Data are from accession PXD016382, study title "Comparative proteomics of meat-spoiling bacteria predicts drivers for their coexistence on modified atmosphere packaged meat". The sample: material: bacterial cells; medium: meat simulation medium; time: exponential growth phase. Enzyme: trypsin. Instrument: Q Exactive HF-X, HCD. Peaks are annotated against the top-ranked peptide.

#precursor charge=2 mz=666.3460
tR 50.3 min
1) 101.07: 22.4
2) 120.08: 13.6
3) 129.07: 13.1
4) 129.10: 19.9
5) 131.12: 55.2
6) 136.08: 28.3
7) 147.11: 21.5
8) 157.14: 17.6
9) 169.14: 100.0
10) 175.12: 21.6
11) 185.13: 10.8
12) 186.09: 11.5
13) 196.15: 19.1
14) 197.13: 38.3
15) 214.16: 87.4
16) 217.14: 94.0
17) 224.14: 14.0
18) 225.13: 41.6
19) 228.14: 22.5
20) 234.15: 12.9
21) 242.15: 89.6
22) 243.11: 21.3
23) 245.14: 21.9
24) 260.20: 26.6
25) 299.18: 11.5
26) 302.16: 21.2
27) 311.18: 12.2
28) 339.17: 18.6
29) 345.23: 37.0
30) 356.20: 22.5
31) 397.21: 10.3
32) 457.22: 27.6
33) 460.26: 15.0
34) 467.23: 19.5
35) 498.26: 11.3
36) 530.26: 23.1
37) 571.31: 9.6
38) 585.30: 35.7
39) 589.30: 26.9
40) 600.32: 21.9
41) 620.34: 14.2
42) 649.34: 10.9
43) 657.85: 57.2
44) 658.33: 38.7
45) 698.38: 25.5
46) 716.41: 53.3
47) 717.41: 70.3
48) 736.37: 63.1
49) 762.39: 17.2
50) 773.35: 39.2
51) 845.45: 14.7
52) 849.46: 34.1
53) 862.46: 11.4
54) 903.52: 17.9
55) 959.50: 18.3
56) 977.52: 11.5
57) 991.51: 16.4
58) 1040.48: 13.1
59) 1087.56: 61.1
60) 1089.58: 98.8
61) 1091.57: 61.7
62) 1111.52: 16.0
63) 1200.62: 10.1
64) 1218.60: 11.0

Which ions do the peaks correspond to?
y1 (147.11) | y2 (234.15) | y3 (397.21) | y4 (498.26) | y5 (585.30) | y6 (698.38) | y7 (845.45) | y8 (959.50) | y10 (1087.56) | y11 (1218.60) | b2 (245.14) | b3 (302.16) | y1-H2O (129.10) | a2 (217.14) | internal GAN (243.11) | imm. F (120.08) | imm. Y (136.08)

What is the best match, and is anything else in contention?
LMGANFISTYSK 0.99
Likely co-fragmented peptide: QINQLFEDGIR (2+), giving y1 (175.12) | b2 (242.15) | y3 (345.23) | b3 (356.20) | y4 (460.26) | y5 (589.30) | y6 (736.37) | y7 (849.46) | y8 (977.52) | y9 (1091.57)